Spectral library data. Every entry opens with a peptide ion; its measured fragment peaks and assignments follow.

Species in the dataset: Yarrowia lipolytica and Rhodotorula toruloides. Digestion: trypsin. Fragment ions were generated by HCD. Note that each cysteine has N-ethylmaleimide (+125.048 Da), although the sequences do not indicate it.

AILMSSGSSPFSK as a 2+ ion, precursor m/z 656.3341
110.0708 , 2;
112.7144 , 2;
120.0800 , 2 [F immonium];
129.1016 , 4 [y1-H2O];
130.0859 , 4 [y1-NH3];
136.0755 , 3;
147.1120 , 7 [y1];
157.1329 , 41 [a2];
169.1328 , 5;
178.3250 , 8;
185.1277 , 35 [b2];
199.1804 , 2;
217.1365 , 14 [int. LM-CO];
219.0793 , 2 [int. MS];
234.1433 , 4 [y2];
245.1315 , 8 [int. LM];
253.1899 , 5;
258.1447 , 2;
261.1222 , 2;
298.2123 , 45 [b3];
298.2510 , 2;
316.1676 , 2;
332.1626 , 4 [int. LMS];
353.2553 , 2;
355.9911 , 2;
385.2402 , 3;
401.2575 , 2 [a4];
403.1994 , 2;
429.2509 , 4 [b4];
478.2665 , 18 [y4];
488.2891 , 2 [a5];
498.7275 , 2 [y10-H2O²⁺];
507.7287 , 3 [y10²⁺];
516.2816 , 2 [b5];
555.2684 , 8 [y11-H2O²⁺];
564.2732 , 7 [y11²⁺];
565.2998 , 7 [y5];
595.0493 , 2;
627.2894 , 2;
646.8320 , 5;
647.3193 , 5 [precursor-H2O²⁺];
650.2865 , 2;
652.3332 , 4 [y6];
709.3511 , 21 [y7];
792.3796 , 2;
793.3962 , 2;
796.3832 , 34 [y8];
847.3975 , 3;
853.3885 , 2;
865.4049 , 4 [y9-H2O];
883.4151 , 100 [y9];
893.4089 , 2;
921.4362 , 3;
922.4323 , 7;
996.4456 , 4 [y10-H2O];
1014.2074 , 3;
1014.4546 , 68 [y10];
1034.5240 , 2;
1035.5217 , 4;
1109.5288 , 2 [y11-H2O];
1127.5393 , 47 [y11];
1144.9258 , 2;
1164.5547 , 7;
1165.5388 , 2 [b12]
Confidence in the match: 0.99

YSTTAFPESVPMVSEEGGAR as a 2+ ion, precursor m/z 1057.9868
114.7172 , 1;
120.0805 , 2 [F immonium];
136.0753 , 2 [Y immonium];
160.5143 , 3;
160.5304 , 1;
178.3092 , 2;
178.3287 , 3;
227.1013 , 2 [int. PE];
251.1025 , 1 [b2];
254.1131 , 1;
256.1296 , 2;
316.1290 , 2;
320.1609 , 2 [int. TAF];
325.1501 , 2;
334.1385 , 1 [b3-H2O];
343.1615 , 6;
360.1998 , 2 [y4];
361.1713 , 1 [int. STTA];
382.1759 , 2;
395.1917 , 1;
413.2039 , 2 [int. PESV];
417.1782 , 1;
435.1866 , 2 [b4-H2O];
454.2020 , 1;
461.1996 , 1 [int. FPES];
462.1913 , 1;
465.2087 , 2;
470.2042 , 1;
472.2180 , 3 [y5-NH3];
479.2132 , 1;
483.2260 , 1;
488.2122 , 4;
489.2421 , 1 [y5];
490.2305 , 4;
496.2386 , 2 [a5];
506.2245 , 4 [b5-H2O];
508.2436 , 1;
524.2399 , 2 [b5];
607.2800 , 1;
608.2669 , 2;
617.2755 , 1;
625.3004 , 1;
626.2816 , 3;
635.2833 , 8;
643.3088 , 3 [a6];
653.2921 , 5 [b6-H2O];
671.3016 , 3 [b6];
705.3163 , 4 [y7];
722.8425 , 5 [y14²⁺];
723.3331 , 1;
796.3744 , 7 [y15²⁺];
1032.2266 , 2;
1032.4755 , 50 [y10];
1065.4781 , 3 [b10-H2O];
1083.5002 , 2 [b10];
1131.5428 , 5 [y11];
1218.5797 , 7 [y12];
1254.2255 , 1;
1347.6273 , 4 [y13];
1426.6733 , 1 [y14-H2O];
1444.6694 , 100 [y14];
1591.7399 , 15 [y15];
1662.7726 , 4 [y16]
Confidence in the match: 0.99

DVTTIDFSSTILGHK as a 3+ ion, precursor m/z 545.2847
120.0804 , 5 [F immonium];
127.0863 , 5;
130.0860 , 3 [y1-NH3];
142.0858 , 4;
147.1124 , 3 [y1];
157.0969 , 2;
169.0968 , 4;
175.1075 , 7 [int. TT-CO];
185.0919 , 5 [int. TT-H2O];
187.1074 , 100 [a2];
187.1439 , 11 [int. TI-CO];
201.1233 , 2 [int. VT];
203.1025 , 12 [int. TT];
215.1024 , 20 [b2];
215.1392 , 3 [int. TI];
229.1182 , 3 [int. ID];
235.1076 , 4 [int. FS];
284.1721 , 3 [y2];
298.1395 , 3 [b3-H2O];
298.1765 , 7;
316.1506 , 4 [b3];
330.1667 , 4 [int. TID];
332.1252 , 1;
341.1936 , 10 [y3];
378.2247 , 1 [y7²⁺];
381.1769 , 2;
399.1880 , 3 [b4-H2O];
431.2140 , 7 [int. TTID];
446.2044 , 1;
453.2440 , 2;
454.2780 , 11 [y4];
461.9144 , 2;
467.9174 , 2;
495.2749 , 6 [y9²⁺];
527.2725 , 3;
533.2774 , 3;
539.2832 , 8 [precursor-H2O³⁺];
552.7889 , 13 [y10²⁺];
560.2737 , 2;
567.3615 , 6 [y5];
595.3258 , 1;
600.3254 , 2 [y11-H2O²⁺];
609.3306 , 26 [y11²⁺];
627.3015 , 1 [b6-H2O];
650.8478 , 2 [y12-H2O²⁺];
659.8546 , 15 [y12²⁺];
668.4105 , 7 [y6];
679.3604 , 5;
692.3672 , 6;
701.3742 , 7 [y13-H2O²⁺];
702.3932 , 1;
710.3790 , 53 [y13²⁺];
755.4420 , 15 [y7];
774.3654 , 2 [b7-H2O];
824.4585 , 2 [y8-H2O];
842.4734 , 27 [y8];
843.4643 , 2;
862.4834 , 3;
904.5118 , 2;
930.4473 , 2;
989.5414 , 21 [y9];
1086.5596 , 3 [y10-H2O];
1104.5671 , 43 [y10];
1217.6528 , 14 [y11]
Confidence in the match: 0.99

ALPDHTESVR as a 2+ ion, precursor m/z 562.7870
130.2552 , 2;
157.1321 , 13 [a2];
158.5102 , 2;
175.1174 , 4 [y1];
178.3139 , 4;
178.3293 , 2;
185.1271 , 4 [b2];
200.1012 , 2;
213.0848 , 2 [int. PD];
342.4106 , 2;
350.1455 , 3 [int. PDH];
354.7602 , 2;
355.6825 , 3 [y6-H2O²⁺];
364.6868 , 17 [y6²⁺];
407.1083 , 2;
422.2030 , 2 [y7²⁺];
427.1894 , 3;
439.7287 , 3;
452.7206 , 3;
461.7213 , 19 [y8-H2O²⁺];
464.2331 , 4;
470.7265 , 100 [y8²⁺];
490.2679 , 2 [y4];
498.2563 , 2;
513.3266 , 5;
527.2677 , 4 [y9²⁺];
545.2263 , 3;
553.7521 , 3;
556.6119 , 4;
591.3092 , 9 [y5];
709.3090 , 7;
728.3630 , 9 [y6];
780.3432 , 5;
823.1679 , 2;
843.3929 , 6 [y7];
851.3813 , 5 [b8];
913.4943 , 3;
940.4468 , 32 [y8];
1023.3429 , 2
Confidence in the match: 0.99